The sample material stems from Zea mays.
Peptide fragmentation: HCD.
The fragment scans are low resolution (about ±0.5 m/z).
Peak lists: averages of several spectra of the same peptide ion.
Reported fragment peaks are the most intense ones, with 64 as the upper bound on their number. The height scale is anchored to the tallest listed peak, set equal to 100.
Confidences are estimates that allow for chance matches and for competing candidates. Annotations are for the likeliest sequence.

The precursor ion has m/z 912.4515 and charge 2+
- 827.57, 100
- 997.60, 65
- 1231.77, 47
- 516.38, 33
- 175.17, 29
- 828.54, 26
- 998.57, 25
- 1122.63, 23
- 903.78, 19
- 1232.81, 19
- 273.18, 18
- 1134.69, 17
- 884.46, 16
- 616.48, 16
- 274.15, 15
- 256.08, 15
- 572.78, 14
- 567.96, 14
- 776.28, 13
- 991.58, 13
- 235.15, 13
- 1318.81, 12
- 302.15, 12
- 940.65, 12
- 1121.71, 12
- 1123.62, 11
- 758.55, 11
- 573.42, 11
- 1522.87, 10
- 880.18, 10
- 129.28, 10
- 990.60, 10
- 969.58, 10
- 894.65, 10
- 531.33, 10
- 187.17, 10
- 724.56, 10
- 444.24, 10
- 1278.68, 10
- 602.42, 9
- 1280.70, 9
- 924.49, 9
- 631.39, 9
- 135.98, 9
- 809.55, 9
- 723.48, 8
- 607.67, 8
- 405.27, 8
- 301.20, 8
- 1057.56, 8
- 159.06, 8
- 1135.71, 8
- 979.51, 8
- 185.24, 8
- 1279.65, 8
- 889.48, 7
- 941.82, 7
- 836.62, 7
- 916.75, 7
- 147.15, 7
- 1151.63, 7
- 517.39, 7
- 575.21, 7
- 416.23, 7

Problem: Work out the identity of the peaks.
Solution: 175.17 = y1, 516.38 = y4, 631.39 = y5, 827.57 = y7, 940.65 = y8, 997.60 = y9, 1134.69 = y10, 567.96 = y10²⁺, 1231.77 = y11, 616.48 = y11²⁺, 1318.81 = y12, 776.28 = y14²⁺, 159.06 = b2, 274.15 = b3, 405.27 = b4, 884.46 = b9, 273.18 = y2-NH3, 809.55 = y7-H2O, 256.08 = b3-H2O, 575.21 = b6-H2O, 979.51 = b10-H2O, 969.58 = a10, 1280.70 = a13, 903.78 = prec-H2O²⁺, 517.39 = y4 iso1, 828.54 = y7 iso1, 941.82 = y8 iso1, 998.57 = y9 iso1, 1135.71 = y10 iso1, 1232.81 = y11 iso1

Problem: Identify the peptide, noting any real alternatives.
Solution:
#1 GTDMTSPHGIPVDLLDR - almost certain

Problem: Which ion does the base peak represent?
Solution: m/z 827.57, ion y7, the last 7 residues (PVDLLDR), charge 1+.

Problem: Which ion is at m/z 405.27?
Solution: The ion b4 gives the peak at m/z 405.27; it corresponds to the first 4 residues (GTDM), charge 1+.

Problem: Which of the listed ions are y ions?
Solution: y1, y4, y5, y7, y8, y9, y10, y11, y12 and y14.

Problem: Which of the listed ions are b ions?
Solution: b2, b3, b4 and b9.